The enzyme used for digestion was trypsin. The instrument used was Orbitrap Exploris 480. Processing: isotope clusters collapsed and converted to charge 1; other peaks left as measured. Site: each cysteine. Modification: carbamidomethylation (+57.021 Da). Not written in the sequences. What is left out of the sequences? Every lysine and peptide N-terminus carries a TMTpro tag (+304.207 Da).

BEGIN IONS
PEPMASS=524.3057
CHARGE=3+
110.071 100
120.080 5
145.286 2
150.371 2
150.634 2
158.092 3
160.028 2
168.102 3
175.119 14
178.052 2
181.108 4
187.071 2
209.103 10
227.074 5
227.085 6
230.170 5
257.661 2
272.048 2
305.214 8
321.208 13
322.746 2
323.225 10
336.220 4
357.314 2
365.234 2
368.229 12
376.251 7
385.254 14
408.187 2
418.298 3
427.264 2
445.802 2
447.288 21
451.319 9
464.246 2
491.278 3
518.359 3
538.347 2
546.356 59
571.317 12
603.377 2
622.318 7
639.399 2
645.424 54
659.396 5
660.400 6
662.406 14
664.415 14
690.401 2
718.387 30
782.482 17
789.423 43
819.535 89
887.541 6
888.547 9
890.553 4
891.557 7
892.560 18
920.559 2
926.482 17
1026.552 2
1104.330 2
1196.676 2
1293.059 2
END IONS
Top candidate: AAVVHAFGEPLR, 99%
Modifications: only the fixed ones; Mass error: +0.0 ppm; Bond coverage: 9 of 11; Neutral mass: 1569.895 Da
Identified fragments:
ion	m/z
Imm-H	110.071
Imm-F	120.080
y1-NH3	158.092
y1	175.119
int HA-CO	181.108
int GE	187.071
int HA	209.103
whole tag	305.214
y3-NH3	368.229
b1	376.251
y3	385.254
b6(2+)	427.264
b2	447.288
a3	518.359
b3	546.356
y5	571.317
b4	645.424
y6	718.387
b5	782.482
y7	789.423
y8	926.482